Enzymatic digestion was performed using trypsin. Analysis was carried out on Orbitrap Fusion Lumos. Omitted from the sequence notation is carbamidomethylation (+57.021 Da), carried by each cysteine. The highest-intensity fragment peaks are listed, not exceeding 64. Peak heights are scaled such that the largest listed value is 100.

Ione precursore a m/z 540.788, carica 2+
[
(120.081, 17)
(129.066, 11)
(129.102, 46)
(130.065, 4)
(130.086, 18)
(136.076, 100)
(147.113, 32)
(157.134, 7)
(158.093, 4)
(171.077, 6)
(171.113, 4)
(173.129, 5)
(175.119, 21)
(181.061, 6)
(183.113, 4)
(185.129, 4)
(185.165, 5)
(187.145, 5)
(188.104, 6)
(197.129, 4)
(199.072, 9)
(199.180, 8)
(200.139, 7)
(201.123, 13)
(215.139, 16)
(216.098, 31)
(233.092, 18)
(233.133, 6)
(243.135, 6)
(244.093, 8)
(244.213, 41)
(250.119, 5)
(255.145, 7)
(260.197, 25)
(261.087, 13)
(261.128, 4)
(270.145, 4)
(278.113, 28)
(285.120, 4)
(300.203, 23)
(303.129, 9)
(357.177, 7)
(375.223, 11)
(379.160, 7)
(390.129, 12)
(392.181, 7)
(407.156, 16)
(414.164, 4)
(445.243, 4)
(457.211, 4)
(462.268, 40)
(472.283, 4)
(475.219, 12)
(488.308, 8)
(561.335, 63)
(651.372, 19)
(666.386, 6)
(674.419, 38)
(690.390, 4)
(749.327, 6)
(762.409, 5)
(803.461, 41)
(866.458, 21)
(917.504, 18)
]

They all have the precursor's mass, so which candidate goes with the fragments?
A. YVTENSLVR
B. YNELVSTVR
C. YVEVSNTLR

Answer: B
The b and y ions that match come to 2 for A, 8 for B and 3 for C.

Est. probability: 99%
Peak identities: y1 at 175.119; y4 at 462.268; y5 at 561.335; y6 at 674.419; y7 at 803.461; y8 at 917.504; b2 at 278.113; b3 at 407.156; y1-NH3 at 158.093; y4-NH3 at 445.243; b2-NH3 at 261.087; b3-NH3 at 390.129; a2 at 250.119; a3 at 379.160; TV-CO internal at 173.129; TV-H2O internal at 183.113; TV internal at 201.123; EL-CO internal at 215.139; NE-CO internal at 216.098; EL internal at 243.135; NE internal at 244.093; NEL internal at 357.177; Imm-Y at 136.076